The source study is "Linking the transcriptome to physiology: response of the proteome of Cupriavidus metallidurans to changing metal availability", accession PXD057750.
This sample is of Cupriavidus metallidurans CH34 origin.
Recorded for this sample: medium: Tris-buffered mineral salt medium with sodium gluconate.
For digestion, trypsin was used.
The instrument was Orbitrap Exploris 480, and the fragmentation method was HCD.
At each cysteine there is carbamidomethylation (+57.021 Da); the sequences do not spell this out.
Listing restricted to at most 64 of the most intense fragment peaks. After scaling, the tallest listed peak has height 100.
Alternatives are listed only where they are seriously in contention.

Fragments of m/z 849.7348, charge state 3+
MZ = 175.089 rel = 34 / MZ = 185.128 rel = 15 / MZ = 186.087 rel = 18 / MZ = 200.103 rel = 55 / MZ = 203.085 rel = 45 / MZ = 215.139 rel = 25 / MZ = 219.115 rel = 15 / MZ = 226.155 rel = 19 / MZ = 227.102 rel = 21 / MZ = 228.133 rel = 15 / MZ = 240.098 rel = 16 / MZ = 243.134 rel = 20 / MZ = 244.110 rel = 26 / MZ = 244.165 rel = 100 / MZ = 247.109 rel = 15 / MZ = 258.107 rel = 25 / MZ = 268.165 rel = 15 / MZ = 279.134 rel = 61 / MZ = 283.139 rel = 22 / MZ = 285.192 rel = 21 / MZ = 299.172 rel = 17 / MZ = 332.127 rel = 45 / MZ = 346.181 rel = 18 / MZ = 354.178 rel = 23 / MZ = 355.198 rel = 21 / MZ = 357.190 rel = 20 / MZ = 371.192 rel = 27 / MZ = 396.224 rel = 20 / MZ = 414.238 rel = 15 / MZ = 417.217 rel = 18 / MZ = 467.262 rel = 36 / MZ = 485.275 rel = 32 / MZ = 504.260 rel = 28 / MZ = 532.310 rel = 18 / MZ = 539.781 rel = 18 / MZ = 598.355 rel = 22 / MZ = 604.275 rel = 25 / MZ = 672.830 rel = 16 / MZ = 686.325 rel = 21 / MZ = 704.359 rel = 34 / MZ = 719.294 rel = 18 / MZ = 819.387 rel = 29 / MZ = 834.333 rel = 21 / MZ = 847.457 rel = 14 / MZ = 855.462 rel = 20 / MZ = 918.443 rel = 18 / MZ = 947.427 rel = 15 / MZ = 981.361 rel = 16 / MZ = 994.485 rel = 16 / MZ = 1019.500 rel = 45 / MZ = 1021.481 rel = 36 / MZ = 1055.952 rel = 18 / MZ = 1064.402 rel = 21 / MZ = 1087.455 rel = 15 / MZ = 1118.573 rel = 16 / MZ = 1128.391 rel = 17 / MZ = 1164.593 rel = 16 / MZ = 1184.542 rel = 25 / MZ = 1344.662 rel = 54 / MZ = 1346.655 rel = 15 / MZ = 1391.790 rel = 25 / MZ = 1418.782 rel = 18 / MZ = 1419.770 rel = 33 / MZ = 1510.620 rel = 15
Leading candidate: MAELGWIASDEPEVTVDGDGAEKK, 0.90
Mods: none; Calculated mass: 2546.1846 Da; Explained intensity: 28%
Ions assigned:
532.310	y5
704.359	y7
819.387	y8
918.443	y9
1019.500	y10
1118.573	y11
1344.662	y13
672.830	y13(2+)
203.085	b2
332.127	b3
175.089	a2
240.098	GAE-H2O internal
258.107	GAE internal
357.190	LGW internal
371.192	AELG internal